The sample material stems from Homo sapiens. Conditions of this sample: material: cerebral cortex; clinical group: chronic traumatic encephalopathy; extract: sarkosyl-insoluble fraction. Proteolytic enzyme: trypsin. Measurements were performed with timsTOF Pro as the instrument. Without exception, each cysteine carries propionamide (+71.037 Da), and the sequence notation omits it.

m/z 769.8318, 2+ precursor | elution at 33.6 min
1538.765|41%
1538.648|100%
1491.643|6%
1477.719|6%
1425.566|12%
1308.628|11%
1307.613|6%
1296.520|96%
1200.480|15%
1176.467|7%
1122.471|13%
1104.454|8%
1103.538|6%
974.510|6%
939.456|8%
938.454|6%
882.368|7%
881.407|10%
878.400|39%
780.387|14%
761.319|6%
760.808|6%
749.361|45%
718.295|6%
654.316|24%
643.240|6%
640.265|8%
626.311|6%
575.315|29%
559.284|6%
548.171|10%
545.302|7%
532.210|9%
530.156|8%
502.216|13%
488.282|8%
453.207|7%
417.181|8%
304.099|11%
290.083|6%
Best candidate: LECDEECSALER [almost certain]
PTMs: only the fixed ones | Calculated monoisotopic mass: 1537.6389 Da | Bonds covered: 8 of 11 | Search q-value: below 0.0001 | Protein match: Transcriptional repressor NF-X1 (NFX1, Q12986) | Residues: 945-956
Fragment assignments:
- internal CD, 290.083
- internal EC, 304.099
- b3, 417.181
- y4, 488.282
- b4, 532.210
- y5, 575.315
- b5-H2O, 643.240
- y6, 749.361
- prec-NH3^2, 761.319
- y7, 878.400
- y9-H2O, 1104.454
- y9, 1122.471
- y10, 1296.520
- y11, 1425.566
- prec, 1538.648